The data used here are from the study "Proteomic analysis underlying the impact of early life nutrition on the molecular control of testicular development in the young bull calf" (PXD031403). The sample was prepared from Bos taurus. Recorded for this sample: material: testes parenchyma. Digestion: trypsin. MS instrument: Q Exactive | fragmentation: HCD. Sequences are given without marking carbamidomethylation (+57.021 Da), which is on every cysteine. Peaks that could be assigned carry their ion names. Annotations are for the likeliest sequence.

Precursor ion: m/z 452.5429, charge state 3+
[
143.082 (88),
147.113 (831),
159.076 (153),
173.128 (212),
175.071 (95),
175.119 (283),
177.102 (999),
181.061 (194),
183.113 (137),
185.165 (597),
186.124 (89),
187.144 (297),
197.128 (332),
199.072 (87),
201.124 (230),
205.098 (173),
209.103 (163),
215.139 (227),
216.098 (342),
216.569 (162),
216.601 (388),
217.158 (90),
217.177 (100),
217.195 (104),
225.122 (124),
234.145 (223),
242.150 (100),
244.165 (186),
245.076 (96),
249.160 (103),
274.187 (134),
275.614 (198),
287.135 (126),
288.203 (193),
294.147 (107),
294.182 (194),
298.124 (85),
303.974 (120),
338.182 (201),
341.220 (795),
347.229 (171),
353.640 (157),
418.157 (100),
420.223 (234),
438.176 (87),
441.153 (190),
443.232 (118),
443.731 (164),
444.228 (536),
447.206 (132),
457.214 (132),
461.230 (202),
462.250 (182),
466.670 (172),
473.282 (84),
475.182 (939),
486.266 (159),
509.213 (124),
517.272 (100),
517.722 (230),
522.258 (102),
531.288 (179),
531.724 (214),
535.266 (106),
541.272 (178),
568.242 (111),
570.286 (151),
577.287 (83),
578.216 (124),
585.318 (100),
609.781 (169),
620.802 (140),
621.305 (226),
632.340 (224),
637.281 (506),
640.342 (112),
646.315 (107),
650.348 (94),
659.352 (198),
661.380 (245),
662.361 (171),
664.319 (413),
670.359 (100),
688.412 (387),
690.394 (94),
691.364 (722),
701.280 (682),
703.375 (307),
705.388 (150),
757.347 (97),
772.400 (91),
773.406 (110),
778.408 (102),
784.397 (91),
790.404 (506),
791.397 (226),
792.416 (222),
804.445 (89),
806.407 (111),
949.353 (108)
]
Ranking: unassigned